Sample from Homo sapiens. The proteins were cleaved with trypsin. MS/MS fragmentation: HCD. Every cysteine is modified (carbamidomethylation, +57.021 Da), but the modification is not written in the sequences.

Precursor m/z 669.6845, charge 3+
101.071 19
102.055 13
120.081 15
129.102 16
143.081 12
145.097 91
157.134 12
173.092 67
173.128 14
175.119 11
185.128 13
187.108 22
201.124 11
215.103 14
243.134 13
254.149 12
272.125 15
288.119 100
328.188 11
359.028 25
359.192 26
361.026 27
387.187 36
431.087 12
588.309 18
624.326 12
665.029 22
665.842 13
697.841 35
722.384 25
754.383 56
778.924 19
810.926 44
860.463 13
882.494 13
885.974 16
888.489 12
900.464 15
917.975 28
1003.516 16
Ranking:
- TADVIIM(ox)MLDATKGEVQR: 0.90
- TADVIIMM(ox)LDATKGEVQR: 0.10
The peaks do not settle the modification site.
Modifications: oxidation on M7
Elemental formula: C84H147N23O29S2
Calculated mass: 2006.0176 Da
Precursor mass error: +7.0 ppm
Bond coverage: 10 of 17
Protein: Developmentally-regulated GTP-binding protein 2 (DRG2, P55039)
Neutral mass: 2006.032 Da
What each peak is for the first candidate: 101.071 -> immonium Q; 102.055 -> immonium E; 145.097 -> a2; 173.092 -> b2; 175.119 -> y1; 187.108 -> internal-DV-CO; 215.103 -> internal-DV; 288.119 -> b3; 328.188 -> internal-DVI; 359.192 -> a4; 387.187 -> b4; 588.309 -> y5; 624.326 -> y11 2+; 665.842 -> y12-CH4SO 2+; 697.841 -> y12 2+; 722.384 -> y13-CH4SO 2+; 754.383 -> y13 2+; 778.924 -> y14-CH4SO 2+; 810.926 -> y14 2+; 860.463 -> y15 2+; 885.974 -> y16-CH4SO 2+; 888.489 -> y8; 917.975 -> y16 2+; 1003.516 -> y9